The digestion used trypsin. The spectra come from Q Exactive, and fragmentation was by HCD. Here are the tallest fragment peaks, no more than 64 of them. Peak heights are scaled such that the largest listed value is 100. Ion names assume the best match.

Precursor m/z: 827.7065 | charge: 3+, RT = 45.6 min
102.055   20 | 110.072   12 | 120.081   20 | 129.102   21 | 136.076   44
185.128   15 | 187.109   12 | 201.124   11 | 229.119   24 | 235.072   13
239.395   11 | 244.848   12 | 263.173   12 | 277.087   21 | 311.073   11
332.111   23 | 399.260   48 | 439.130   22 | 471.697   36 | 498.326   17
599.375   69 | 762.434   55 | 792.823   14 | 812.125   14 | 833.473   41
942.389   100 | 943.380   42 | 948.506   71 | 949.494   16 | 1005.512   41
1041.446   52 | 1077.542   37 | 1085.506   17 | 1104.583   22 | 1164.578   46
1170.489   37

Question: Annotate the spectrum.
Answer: y_1 +R(+10) at 185.128, y_3 +LT at 399.260, y_4 +V at 498.326, y_5 +T at 599.375, y_6 +Y at 762.434, y_7 +A at 833.473, y_8 +D at 948.506, y_9 +E at 1077.542, y_10 +S at 1164.578, b_7 at 942.389, b_7++ at 471.697, b_8 +V at 1041.446, b_9 +E at 1170.489, b_2-NH3 at 263.173, internal TV at 201.124, internal VE at 229.119, internal EM(ox) at 277.087, internal SED at 332.111, immonium E at 102.055, immonium Y at 136.076

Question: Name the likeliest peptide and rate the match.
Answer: IR(+10)C(cam)EEEDVEM(ox)SEDAYTVLTR(+10)
Confidence in the match: 99%
Not ruled out: none in contention

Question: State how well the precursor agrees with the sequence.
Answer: The calculated m/z comes out at 827.7056, for an error of +1.1 ppm.

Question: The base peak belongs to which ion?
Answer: m/z 942.389 is assigned as b_7, that is, the first 7 residues (IRCEEED), charge 1+.

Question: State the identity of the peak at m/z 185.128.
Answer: mz=185.128; ion=y_1; description=the last residue (R), charge 1+

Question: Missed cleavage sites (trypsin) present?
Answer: No missed sites.